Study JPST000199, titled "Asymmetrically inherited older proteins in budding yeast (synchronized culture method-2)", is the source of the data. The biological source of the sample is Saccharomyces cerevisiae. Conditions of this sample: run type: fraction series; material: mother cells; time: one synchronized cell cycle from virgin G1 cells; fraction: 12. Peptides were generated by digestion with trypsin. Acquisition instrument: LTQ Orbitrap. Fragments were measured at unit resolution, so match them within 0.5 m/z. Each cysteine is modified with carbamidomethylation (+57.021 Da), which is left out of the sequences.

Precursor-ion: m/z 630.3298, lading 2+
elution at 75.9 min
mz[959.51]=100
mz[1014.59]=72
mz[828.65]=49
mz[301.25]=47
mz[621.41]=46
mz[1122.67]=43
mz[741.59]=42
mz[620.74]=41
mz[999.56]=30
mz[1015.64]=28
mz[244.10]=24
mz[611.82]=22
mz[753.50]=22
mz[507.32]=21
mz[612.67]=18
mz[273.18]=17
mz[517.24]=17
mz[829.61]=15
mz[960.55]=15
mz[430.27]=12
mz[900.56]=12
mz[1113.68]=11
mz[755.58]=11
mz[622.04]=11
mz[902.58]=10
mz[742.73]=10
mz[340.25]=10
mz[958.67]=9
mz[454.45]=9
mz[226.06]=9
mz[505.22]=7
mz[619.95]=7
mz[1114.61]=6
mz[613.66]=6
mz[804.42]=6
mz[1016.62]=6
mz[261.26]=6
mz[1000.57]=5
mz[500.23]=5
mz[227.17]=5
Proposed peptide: HYGFLEFVNK(+6)
Reliability: about even
Lower-ranked matches: nothing close
Annotation:
ion	m/z
y8	959.51
b2	301.25
p-H2O²⁺	621.41
y9	1122.67
a2	273.18
y8 iso1	960.55
y6	755.58
y7	902.58
b3-H2O	340.25
b4	505.22